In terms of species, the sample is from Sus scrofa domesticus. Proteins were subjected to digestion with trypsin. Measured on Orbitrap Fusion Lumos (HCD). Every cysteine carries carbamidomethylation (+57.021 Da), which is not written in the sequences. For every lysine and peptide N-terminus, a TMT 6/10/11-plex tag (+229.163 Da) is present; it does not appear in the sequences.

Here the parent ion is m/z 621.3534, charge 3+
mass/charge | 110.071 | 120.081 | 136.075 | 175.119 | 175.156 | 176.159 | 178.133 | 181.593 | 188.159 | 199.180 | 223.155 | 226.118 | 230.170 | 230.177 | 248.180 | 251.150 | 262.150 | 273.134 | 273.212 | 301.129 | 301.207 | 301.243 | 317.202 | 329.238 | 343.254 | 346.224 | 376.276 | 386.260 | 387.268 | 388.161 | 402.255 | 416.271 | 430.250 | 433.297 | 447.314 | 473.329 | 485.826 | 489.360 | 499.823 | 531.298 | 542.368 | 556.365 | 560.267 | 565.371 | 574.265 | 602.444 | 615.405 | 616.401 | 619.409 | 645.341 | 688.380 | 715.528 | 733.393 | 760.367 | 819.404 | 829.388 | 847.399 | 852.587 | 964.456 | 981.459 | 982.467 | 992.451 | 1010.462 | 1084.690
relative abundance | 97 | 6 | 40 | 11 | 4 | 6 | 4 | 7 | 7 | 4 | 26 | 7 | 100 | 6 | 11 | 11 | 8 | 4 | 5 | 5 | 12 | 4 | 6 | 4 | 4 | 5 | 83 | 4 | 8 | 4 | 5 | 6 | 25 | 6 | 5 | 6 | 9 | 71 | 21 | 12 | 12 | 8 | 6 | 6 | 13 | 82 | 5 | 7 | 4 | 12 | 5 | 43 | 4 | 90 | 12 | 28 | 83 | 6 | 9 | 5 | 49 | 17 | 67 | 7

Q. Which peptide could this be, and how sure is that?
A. AETNDSYHIILK
Assignment confidence: near certain, 99%

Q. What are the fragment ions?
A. imm. H at 110.071; imm. Y at 136.075; HI-CO internal at 223.155; tag ion at 230.170; HI internal at 251.150; YH-CO internal at 273.134; a1 at 273.212; YH internal at 301.129; b1 at 301.207; y1 at 376.276; SYH internal at 388.161; a2 at 402.255; b2 at 430.250; y2 at 489.360; b3 at 531.298; b8^2+ at 574.265; y3 at 602.444; b4 at 645.341; y4 at 715.528; b5 at 760.367; a6 at 819.404; b6-H2O at 829.388; b6 at 847.399; y5 at 852.587; a7 at 982.467; b7-H2O at 992.451; b7 at 1010.462

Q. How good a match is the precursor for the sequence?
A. Referenced to the computed m/z of 621.3523, the error is +1.8 ppm.

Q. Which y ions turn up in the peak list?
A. y1, y2, y3, y4 and y5.